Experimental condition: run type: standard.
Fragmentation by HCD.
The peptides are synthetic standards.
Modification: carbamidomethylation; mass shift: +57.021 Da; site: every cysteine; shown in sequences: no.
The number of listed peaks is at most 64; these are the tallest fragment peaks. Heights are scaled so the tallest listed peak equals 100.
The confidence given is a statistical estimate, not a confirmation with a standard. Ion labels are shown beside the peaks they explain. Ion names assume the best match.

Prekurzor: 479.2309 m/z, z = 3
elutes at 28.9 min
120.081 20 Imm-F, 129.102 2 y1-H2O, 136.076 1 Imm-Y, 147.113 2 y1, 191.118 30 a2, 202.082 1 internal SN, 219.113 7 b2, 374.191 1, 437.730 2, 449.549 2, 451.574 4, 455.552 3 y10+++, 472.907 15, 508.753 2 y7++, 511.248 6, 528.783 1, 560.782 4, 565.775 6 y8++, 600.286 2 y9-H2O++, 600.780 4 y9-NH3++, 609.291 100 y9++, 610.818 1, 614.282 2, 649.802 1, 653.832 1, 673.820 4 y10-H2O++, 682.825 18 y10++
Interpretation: AFSNYLRCNYK, confident
Modifications: only the fixed ones
Molecular formula: C64H94N18O18S
Theoretical neutral mass: 1434.6714 Da
Backbone bonds with an ion: 5 of 10